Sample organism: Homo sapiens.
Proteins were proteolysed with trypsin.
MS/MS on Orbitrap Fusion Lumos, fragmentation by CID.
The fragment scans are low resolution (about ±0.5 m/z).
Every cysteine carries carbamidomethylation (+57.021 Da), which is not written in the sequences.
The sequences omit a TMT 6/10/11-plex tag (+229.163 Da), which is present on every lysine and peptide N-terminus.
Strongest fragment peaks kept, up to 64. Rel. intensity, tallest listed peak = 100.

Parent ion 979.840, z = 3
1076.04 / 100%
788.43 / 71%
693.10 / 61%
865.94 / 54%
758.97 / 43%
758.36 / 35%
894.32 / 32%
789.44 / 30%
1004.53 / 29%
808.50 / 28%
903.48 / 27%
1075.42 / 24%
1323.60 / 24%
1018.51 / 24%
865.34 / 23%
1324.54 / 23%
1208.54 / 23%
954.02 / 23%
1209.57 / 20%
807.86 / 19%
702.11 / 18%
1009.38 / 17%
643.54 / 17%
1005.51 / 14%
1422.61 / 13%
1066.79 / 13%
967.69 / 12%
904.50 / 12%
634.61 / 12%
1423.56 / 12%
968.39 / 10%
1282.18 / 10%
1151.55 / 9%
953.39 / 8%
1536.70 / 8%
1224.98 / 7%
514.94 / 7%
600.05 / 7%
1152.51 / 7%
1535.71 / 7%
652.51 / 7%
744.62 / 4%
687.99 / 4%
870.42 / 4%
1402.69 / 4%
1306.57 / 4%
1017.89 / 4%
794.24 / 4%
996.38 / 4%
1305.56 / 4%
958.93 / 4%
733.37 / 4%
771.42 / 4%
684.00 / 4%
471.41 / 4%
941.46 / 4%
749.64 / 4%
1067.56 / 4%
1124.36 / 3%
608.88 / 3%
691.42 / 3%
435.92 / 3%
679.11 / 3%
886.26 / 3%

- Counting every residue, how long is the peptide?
  Length: 24 residues.

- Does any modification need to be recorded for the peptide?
  None.

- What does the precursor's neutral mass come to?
  In daltons, 2936.498, from (m/z − 1.00728) × 3.

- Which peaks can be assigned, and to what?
  691.42 [y4], 788.43 [y5 +P], 903.48 [y6 +D], 1004.53 [y7 +T], 1151.55 [y8 +F], 1208.54 [y9 +G], 1323.60 [y10 +D], 1422.61 [y11 +V], 1535.71 [y12 +L], 733.37 [b5], 870.42 [b6 +H], 435.92 [b6^2], 941.46 [b7 +A], 471.41 [b7^2], 514.94 [b8^2 +S], 608.88 [b10^2 +ST], 652.51 [b11^2 +S], 1402.69 [b12 +V], 702.11 [b12^2], 758.36 [b13^2 +L], 807.86 [b14^2 +V], 865.94 [b15^2 +D], 894.32 [b16^2 +G], 967.69 [b17^2 +F], 1018.51 [b18^2 +T], 1075.42 [b19^2 +D], 771.42 [y5-NH3], 1305.56 [y10-H2O], 1306.57 [y10-NH3], 693.10 [b12-H2O^2], 1066.79 [b19-H2O^2], 789.44 [y5 M+1], 904.50 [y6 M+1], 1005.51 [y7 M+1], 1152.51 [y8 M+1], 1209.57 [y9 M+1], 1324.54 [y10 M+1], 1423.56 [y11 M+1], 1536.70 [y12 M+1]

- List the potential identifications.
  VGEAFHASSTSVLVDGFTDPSNNK
ID confidence: firm

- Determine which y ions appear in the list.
  y4, y5, y6, y7, y8, y9, y10, y11 and y12.

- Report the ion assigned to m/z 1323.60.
  m/z: 1323.60 | Ion: y10 | Description: the last 10 residues (DGFTDPSNNK), charge 1+